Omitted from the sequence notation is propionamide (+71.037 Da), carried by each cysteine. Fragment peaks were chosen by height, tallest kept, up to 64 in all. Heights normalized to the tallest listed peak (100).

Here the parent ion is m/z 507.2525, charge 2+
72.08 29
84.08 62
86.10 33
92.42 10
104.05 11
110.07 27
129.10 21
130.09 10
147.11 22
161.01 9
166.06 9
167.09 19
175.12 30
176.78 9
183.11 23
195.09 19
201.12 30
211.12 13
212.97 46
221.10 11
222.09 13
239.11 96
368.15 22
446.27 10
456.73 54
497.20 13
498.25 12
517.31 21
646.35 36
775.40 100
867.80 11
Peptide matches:
  THEEASALR	99%
Chemical formula: C41H68N14O16; Precursor mass error: -3.3 ppm; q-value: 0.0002; Protein match: Neurobeachin like 1 (NBEAL1, G3N3Y1); Protein positions: 1851-1859; Organism: Bos taurus; Observed mass: 1012.490 Da; Order not shown by the fragments: S6-L8
Assignments:
86.10  imm. L/I
110.07  imm. H
175.12  y1
211.12  a2
221.10  b2-H2O
239.11  b2
368.15  b3
446.27  y4
456.73  y8^2
497.20  b4
498.25  precursor-H2O^2
517.31  y5
646.35  y6
775.40  y7

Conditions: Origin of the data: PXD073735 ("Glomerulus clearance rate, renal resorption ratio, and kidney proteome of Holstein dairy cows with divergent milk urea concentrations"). Organism(s): Bos taurus. Sample conditions: strain: German Holstein; material: kidney cortex and medulla; medium: total mixed ration, 15% crude protein. Protease used: trypsin. Acquisition instrument: Q Exactive HF.